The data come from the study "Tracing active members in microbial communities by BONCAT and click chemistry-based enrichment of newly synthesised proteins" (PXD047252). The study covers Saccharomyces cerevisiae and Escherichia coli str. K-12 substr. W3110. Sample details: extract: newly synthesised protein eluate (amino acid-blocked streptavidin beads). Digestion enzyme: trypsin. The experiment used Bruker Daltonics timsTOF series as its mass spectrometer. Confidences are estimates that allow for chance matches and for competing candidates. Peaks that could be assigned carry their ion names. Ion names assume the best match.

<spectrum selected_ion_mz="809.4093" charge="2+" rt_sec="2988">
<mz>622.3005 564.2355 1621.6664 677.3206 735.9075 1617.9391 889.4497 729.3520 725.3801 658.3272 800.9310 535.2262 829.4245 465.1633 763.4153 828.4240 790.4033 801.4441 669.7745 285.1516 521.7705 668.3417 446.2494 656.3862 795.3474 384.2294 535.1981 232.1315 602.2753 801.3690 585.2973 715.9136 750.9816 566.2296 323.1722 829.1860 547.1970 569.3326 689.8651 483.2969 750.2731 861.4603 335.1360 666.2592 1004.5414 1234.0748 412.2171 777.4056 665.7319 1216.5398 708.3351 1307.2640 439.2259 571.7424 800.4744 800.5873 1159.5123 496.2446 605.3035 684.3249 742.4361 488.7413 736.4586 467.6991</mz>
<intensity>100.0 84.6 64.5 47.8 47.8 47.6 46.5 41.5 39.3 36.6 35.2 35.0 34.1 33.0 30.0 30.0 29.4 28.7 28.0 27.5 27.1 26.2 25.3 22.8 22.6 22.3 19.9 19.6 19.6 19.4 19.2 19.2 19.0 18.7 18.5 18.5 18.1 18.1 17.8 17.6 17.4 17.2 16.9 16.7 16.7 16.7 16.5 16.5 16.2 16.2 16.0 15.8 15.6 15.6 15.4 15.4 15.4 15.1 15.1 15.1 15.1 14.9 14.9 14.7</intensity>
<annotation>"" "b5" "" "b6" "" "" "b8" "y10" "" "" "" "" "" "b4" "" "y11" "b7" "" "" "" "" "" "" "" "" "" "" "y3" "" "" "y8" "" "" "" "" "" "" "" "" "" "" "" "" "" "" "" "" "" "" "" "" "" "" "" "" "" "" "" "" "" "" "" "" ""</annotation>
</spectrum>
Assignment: DAYDVLIVGSGPAGAAAA, 0.85
Modifications: none | Molecular formula: C71H112N18O25 | Calculated monoisotopic mass: 1616.8046 Da | Cleavages seen: 7 of 17 | Protein match: Alkyl hydroperoxide reductase subunit F (ahpF, P35340) | Location: 211-228 | Organism: Escherichia coli | Precursor neutral mass: 1616.804 Da | Termini: one end was not made by the enzyme | Residues whose order the peaks leave open: D1-D4, G9-S10, G11-A15